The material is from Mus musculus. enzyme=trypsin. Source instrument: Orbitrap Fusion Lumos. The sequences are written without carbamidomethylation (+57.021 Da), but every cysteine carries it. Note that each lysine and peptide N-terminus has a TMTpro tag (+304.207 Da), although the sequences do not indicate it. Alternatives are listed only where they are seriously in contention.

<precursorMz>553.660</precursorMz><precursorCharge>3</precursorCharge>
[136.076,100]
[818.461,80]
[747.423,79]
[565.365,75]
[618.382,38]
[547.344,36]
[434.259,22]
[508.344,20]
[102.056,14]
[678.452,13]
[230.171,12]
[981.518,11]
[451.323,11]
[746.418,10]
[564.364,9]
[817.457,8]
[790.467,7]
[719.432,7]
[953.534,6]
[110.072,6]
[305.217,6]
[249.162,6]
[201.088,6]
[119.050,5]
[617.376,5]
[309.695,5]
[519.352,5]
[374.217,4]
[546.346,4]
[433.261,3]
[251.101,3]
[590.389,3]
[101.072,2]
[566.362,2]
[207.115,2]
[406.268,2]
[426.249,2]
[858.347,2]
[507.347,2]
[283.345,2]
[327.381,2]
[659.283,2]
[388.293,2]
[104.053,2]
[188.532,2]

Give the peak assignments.
ion	m/z
imm Y	136.076
b5	818.461
b4	747.423
y3	565.365
b3	618.382
b2	547.344
b1	434.259
y2	508.344
imm E	102.056
y4	678.452
b6	981.518
y1	451.323
a5	790.467
a4	719.432
a6	953.534
cleaved tag	305.217
internal-AE	201.088
a2	519.352
a3	590.389
a1	406.268

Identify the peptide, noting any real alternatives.
EIAEAYLGGK
Confidence: 99%
Close rivals: nothing close

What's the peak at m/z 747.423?
The peak at m/z 747.423 is assigned to b4, which represents the first 4 residues (EIAE), charge 1+.

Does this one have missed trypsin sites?
None were missed.

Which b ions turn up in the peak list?
b1, b2, b3, b4, b5 and b6.